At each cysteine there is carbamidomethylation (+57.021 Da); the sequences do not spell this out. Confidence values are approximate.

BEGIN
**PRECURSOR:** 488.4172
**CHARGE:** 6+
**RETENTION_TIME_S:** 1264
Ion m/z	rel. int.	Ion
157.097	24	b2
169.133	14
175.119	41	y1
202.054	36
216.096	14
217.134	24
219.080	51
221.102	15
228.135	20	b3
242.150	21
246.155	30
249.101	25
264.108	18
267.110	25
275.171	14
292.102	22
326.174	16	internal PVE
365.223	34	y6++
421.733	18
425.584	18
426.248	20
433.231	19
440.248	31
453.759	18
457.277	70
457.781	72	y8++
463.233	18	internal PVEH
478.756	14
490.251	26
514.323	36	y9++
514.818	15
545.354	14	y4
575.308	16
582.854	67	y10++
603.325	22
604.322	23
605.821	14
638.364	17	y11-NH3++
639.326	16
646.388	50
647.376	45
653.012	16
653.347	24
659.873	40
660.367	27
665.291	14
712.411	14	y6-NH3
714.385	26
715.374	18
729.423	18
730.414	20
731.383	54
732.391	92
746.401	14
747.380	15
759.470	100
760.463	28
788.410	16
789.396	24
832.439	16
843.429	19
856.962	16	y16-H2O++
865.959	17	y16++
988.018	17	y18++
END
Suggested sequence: GVAM[Oxidation]NPVEHPFGGGNH[Oxidation]QHIGKPSTIRR
Posterior probability: 20%
Runners-up: GVAM[Oxidation]NPVEHPFGGGNHQH[Oxidation]IGKPSTIRR, 5%
Neutral mass: 2924.460 Da

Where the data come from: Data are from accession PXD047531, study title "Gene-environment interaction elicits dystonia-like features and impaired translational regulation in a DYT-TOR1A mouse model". Sampled organism(s): Mus musculus. Cleavage enzyme: trypsin. Acquisition details: instrument Orbitrap Fusion, fragmentation HCD.